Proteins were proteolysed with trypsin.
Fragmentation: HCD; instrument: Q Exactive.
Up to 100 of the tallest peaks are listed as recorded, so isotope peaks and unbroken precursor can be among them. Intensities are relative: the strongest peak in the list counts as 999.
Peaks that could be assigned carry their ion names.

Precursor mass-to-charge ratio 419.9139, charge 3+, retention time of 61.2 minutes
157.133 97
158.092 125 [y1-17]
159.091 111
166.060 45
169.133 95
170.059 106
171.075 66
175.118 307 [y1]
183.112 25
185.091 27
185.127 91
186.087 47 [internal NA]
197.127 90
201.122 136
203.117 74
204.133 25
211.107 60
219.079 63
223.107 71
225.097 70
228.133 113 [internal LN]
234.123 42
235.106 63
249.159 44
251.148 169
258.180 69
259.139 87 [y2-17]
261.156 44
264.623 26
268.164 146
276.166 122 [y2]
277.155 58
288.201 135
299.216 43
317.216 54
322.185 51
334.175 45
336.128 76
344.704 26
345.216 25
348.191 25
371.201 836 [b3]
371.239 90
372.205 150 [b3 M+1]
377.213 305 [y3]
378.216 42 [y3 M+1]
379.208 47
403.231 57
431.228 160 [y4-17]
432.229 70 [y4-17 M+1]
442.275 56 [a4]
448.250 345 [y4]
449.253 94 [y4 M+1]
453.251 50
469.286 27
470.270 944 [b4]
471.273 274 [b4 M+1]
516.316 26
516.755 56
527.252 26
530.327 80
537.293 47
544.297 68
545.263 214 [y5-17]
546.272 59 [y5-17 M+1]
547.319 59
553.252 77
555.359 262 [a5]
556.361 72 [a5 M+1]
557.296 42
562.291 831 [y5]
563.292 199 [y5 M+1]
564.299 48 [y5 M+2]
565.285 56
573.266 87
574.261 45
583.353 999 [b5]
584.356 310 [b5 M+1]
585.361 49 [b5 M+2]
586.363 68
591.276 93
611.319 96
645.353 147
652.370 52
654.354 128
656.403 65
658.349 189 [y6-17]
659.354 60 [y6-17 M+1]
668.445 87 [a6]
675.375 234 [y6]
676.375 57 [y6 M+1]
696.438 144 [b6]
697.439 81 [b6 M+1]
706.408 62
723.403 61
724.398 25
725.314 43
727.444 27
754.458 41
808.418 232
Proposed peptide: RVDVLLNATTR (prob. 99%)
Molecular formula: C53H96N18O17 | Theoretical neutral mass: 1256.7201 Da | Precursor error: -0.2 ppm | Backbone bonds with an ion: 8 of 10 | Neutral mass: 1256.720 Da | Order not fixed by the main ion series: R1-D3